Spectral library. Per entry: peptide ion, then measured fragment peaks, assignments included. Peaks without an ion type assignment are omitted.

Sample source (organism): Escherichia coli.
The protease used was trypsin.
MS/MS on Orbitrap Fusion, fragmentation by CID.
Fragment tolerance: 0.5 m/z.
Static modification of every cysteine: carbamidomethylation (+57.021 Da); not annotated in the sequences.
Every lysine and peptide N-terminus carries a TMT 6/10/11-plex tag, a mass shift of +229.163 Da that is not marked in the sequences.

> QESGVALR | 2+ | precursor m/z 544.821
801.4 (100) "b6"
535.9 (83) "prec-H2O++"
914.5 (73) "b7"
602.5 (62) "y6"
730.4 (52) "b5"
731.3 (41) "y7"
487.2 (36) "b2"
175.1 (22) "y1"
358.2 (22) "b1"
631.3 (19) "b4"
230.1 (13) "y4++"
802.4 (10) "b6 iso1"
342.2 (9) "y3-NH3"
271.1 (9) "y2-NH3"
915.5 (9) "b7 iso1"
702.3 (9) "a5"
330.2 (8) "a1"
515.3 (8) "y5"
459.3 (7) "a2"
732.2 (7) "y7 iso1"
886.5 (6) "a7"
574.2 (6) "b3"
585.3 (5) "y6-NH3"
Match confidence: 0.99

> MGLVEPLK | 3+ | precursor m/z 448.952
293.7 (100) "y3++"
759.3 (37) "b5"
586.4 (22) "y3"
380.2 (21) "b5++"
376.3 (17) "y1"
630.3 (15) "b4"
315.7 (10) "b4++"
531.3 (9) "b3"
358.2 (8) "y4++ or y1-H2O"
489.3 (8) "y2"
587.4 (7) "y3 iso1"
485.4 (5) "b7++"
631.4 (4) "b4 iso1"
377.3 (2) "y1 iso1"
532.4 (1) "b3 iso1"
Match confidence: 0.99

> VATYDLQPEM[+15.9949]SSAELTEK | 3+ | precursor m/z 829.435
1020.6 (100) "b7"
734.2 (81) "y11++"
941.4 (67) "b15++"
1021.6 (55) "b7 iso1"
376.3 (31) "y1"
606.3 (28) "y3"
505.3 (28) "y2"
811.1 (28) "b13-H2O++"
991.4 (16) "b16++"
719.4 (16) "y4"
848.6 (14) "y5"
892.5 (14) "b6"
607.4 (12) "y3 iso1"
1056.2 (12) "b17++"
884.3 (11) "b14++"
506.3 (10) "y2 iso1"
779.4 (8) "b5"
377.3 (8) "y1 iso1"
701.5 (7) "y4-H2O"
720.5 (6) "y4 iso1"
849.5 (6) "y5 iso1"
Match confidence: 0.99

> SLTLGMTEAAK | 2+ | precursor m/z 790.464
781.5 (100) "prec-H2O++"
936.5 (63) "y7"
644.3 (29) "b4"
1150.6 (28) "y9"
518.3 (25) "y3"
531.3 (25) "b3"
1062.6 (23) "b8"
1049.5 (22) "y8"
1204.6 (22) "b10"
748.3 (21) "y5"
832.5 (20) "b6"
701.3 (19) "b5"
376.3 (16) "y1"
1133.5 (16) "b9"
933.5 (15) "b7"
1050.4 (14) "y8 iso1"
879.3 (14) "y6"
1032.4 (12) "y8-NH3"
447.3 (12) "y2"
647.4 (12) "y4"
1263.6 (10) "y10"
1151.7 (9) "y9 iso1"
626.4 (9) "b4-H2O"
429.2 (8) "y2-H2O"
317.2 (8) "b1"
702.4 (8) "b5 iso1"
Match confidence: 0.99